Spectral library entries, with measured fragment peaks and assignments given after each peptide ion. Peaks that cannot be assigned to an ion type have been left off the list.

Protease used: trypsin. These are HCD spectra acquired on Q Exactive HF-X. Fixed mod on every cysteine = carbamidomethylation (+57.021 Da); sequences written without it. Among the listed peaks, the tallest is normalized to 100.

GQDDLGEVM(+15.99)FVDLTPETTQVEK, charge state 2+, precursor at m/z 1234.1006
1) 129.104	3 (y1-H2O)
2) 147.114	5 (y1)
3) 186.090	7 (b2)
4) 258.147	6 (y2-H2O)
5) 276.159	7 (y2)
6) 286.144	3 (int DLG)
7) 301.119	3 (b3)
8) 344.149	4 (int DDL)
9) 375.229	8 (y3)
10) 394.185	3 (int VM(+15.99)F)
11) 399.121	3 (b4-NH3)
12) 401.174	3 (int DDLG)
13) 415.186	3 (int DLGE)
14) 416.146	8 (b4)
15) 433.180	3 (int GEVM(+15.99))
16) 501.236	8 (a5)
17) 503.291	7 (y4)
18) 511.221	3 (b5-H2O)
19) 512.202	5 (b5-NH3)
20) 529.231	10 (b5)
21) 557.262	4 (int PETTQ)
22) 586.252	4 (b6)
23) 604.343	8 (y5)
24) 656.333	5 (int PETTQV)
25) 697.284	9 (b7-H2O)
26) 698.273	4 (b7-NH3)
27) 705.387	12 (y6)
28) 715.297	14 (b7)
29) 786.376	4 (a8)
30) 796.361	8 (b8-H2O)
31) 814.368	12 (b8)
32) 913.470	3 (y8-H2O)
33) 931.485	100 (y8)
34) 943.397	3 (b9-H2O)
35) 961.399	6 (b9)
36) 1032.533	40 (y9)
37) 1108.472	6 (b10)
38) 1143.547	5 (b11-CH4SO)
39) 1145.616	19 (y10)
40) 1189.539	4 (b11-H2O)
41) 1202.102	4 (parent-CH4SO^2+)
42) 1207.549	7 (b11)
43) 1225.090	3 (parent-H2O^2+)
44) 1260.648	44 (y11)
45) 1359.717	19 (y12)
46) 1506.792	19 (y13)
47) 1518.681	3 (b14-H2O)
48) 1536.699	3 (b14)
49) 1589.824	8 (y14-CH4SO)
50) 1653.821	18 (y14)
51) 1752.893	9 (y15)
52) 1938.958	4 (y17)
P(correct): 0.99